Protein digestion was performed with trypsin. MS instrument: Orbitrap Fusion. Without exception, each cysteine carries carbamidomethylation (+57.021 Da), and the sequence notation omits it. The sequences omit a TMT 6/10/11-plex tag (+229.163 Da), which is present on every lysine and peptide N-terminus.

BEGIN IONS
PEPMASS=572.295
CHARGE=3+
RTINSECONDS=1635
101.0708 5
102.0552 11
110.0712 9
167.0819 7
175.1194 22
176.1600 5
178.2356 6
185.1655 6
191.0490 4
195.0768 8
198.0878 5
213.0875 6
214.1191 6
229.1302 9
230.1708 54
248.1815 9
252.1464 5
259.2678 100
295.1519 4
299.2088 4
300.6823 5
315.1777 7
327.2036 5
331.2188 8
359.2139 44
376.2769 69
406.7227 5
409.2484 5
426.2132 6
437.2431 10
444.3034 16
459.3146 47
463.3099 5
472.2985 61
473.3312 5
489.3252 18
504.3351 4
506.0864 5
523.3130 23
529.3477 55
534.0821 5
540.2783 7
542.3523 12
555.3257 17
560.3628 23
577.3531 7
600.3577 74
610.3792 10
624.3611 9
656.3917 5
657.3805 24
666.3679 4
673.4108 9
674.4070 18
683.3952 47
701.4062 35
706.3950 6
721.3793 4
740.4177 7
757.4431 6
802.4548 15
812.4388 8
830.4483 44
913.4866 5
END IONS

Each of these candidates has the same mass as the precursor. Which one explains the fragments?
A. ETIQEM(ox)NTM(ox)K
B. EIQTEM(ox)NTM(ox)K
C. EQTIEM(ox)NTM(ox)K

The answer is EIQTEM(ox)NTM(ox)K, option B. Number of matched b and y ions: 6 for A, 8 for B and 6 for C.

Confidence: confident
Peaks accounted for: {"Imm-Q": 101.07, "Imm-E": 102.06, "cleaved tag": 230.17, "a1": 331.22, "b1": 359.21, "y1": 376.28, "a2": 444.30, "y2-CH4SO": 459.31, "b2": 472.30, "y2": 523.31, "y3-CH4SO": 560.36, "b3": 600.36, "y3": 624.36, "a4": 673.41, "y4-CH4SO": 674.41, "b4-H2O": 683.40, "b4": 701.41, "y4-NH3": 721.38, "a5": 802.45, "b5-H2O": 812.44, "b5": 830.45, "b6-CH4SO": 913.49}